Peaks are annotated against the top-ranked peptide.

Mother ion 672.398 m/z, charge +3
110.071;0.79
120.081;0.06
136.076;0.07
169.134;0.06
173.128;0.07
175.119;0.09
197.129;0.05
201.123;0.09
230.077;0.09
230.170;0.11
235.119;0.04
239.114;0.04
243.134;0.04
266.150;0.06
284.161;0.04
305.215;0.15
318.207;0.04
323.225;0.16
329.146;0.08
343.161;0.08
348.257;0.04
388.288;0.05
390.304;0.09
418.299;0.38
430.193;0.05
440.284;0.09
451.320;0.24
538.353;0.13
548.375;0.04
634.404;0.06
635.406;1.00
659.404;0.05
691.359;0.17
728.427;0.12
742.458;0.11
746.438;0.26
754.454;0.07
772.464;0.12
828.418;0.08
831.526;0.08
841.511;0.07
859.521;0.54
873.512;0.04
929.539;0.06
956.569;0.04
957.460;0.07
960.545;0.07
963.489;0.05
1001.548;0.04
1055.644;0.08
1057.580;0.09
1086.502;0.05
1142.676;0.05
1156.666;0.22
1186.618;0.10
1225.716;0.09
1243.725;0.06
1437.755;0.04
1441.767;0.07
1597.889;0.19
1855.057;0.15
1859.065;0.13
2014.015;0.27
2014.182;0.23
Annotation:
m/z 451.320: y1
m/z 538.353: y2
m/z 635.406: y3
m/z 318.207: y3++
m/z 772.464: y4
m/z 873.512: y5
m/z 960.545: y6
m/z 1156.666: y8
m/z 1597.889: y13
m/z 418.299: b1
m/z 659.404: b4
m/z 746.438: b5
m/z 859.521: b6
m/z 956.569: b7
m/z 1055.644: b8
m/z 1142.676: b9
m/z 1243.725: b10
m/z 754.454: y4-H2O
m/z 728.427: b5-H2O
m/z 841.511: b6-H2O
m/z 1225.716: b10-H2O
m/z 390.304: a1
m/z 831.526: a6
m/z 169.134: int. PV-CO
m/z 173.128: int. SL-CO
m/z 197.129: int. PV
m/z 201.123: int. SL
m/z 235.119: int. HP
m/z 239.114: int. TH
m/z 266.150: int. PVS-H2O
m/z 284.161: int. PVS
m/z 329.146: int. PSGS
m/z 110.071: imm(H)
m/z 305.215: tag ion
Putative peptide: [TMTpro]-LPSGSLPVSTHPSK[TMTpro]
Probability: 99%
PTMs: a TMTpro tag on the N-terminus and a TMTpro tag on K14
Calculated monoisotopic mass: 2014.1708 Da
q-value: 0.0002
Source protein: Protein piccolo (Pclo, Q9JKS6)
Precursor neutral mass: 2014.172 Da

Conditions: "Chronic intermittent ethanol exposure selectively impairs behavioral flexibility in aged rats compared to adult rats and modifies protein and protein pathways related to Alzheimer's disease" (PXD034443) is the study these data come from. The sample was sourced from Rattus norvegicus. Sample details: material: hippocampus; time: young adult (8 weeks old at start); tmt mix: ethanol gavage and water gavage rats; fraction: 14. Digestion: trypsin. The instrument in this experiment was Q Exactive HF.